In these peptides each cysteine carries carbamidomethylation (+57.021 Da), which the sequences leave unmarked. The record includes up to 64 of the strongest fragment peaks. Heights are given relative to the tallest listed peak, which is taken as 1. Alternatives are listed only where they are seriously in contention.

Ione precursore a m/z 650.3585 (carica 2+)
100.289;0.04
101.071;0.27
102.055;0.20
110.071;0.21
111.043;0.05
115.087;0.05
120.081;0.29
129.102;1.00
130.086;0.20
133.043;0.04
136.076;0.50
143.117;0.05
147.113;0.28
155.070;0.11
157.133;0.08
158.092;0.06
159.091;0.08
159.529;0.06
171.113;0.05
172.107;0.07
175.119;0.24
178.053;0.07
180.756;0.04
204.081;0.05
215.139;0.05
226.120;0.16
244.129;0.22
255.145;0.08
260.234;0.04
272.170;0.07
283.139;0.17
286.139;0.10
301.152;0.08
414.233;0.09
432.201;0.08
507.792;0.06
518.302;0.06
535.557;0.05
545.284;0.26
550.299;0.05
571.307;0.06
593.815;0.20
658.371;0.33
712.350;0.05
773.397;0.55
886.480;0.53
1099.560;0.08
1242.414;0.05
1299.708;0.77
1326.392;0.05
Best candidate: IGDKLDIICPR 0.99
Formula: C56H98N16O17S | Error: +0.6 ppm | Matched intensity: 44% | Protein match: Ephrin-B1 (EFNB1, P98172) | Stretches of unproven order: none
Matched peaks: 133.043 -> immonium C(cam); 143.117 -> a2; 158.092 -> y1-NH3; 171.113 -> b2; 175.119 -> y1; 255.145 -> y2-NH3; 272.170 -> y2; 286.139 -> b3; 301.152 -> internal-GDK; 414.233 -> b4; 432.201 -> y3; 507.792 -> y8 2+; 545.284 -> y4; 593.815 -> y10 2+; 658.371 -> y5; 773.397 -> y6; 886.480 -> y7; 1299.708 -> precursor

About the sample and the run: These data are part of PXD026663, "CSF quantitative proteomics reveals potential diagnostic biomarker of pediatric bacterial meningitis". The sample derives from Homo sapiens. Conditions of this sample: material: cerebrospinal fluid. Digestion: trypsin. Recorded on Q Exactive. Fragment peaks have been charge-reduced to 1+ wherever their charge could be determined.